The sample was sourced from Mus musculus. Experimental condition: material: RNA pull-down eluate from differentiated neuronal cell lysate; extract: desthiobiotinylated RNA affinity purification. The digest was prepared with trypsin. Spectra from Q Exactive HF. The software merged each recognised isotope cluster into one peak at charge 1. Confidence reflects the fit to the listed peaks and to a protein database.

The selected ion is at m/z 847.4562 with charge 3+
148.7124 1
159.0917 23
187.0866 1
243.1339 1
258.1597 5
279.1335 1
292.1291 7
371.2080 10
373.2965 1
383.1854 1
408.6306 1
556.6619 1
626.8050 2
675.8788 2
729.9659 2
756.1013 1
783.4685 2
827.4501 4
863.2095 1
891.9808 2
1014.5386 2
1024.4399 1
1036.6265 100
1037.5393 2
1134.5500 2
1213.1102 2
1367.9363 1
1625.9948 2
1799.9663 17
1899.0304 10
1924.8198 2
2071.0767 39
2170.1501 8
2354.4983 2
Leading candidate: LAWVGDVFTTTPTDPRPLTSPLR
Assignment confidence: 90%
Competing matches: none
PTMs: none
Monoisotopic mass: 2539.3435 Da
Error: +1.3 ppm
Intensity explained: 81%
Bond coverage: 6 of 22
Protein match: Protein PRRC2A (Prrc2a, Q7TSC1)
Position in protein: 789-811
Species: Mus musculus
Measured neutral mass: 2539.347 Da
Fragment annotation:
159.0917 → W immonium
371.2080 → b3
783.4685 → y7
891.9808 → y16-NH3(2+)
1036.6265 → y9
1799.9663 → y16
1899.0304 → y17
2071.0767 → y19
2170.1501 → y20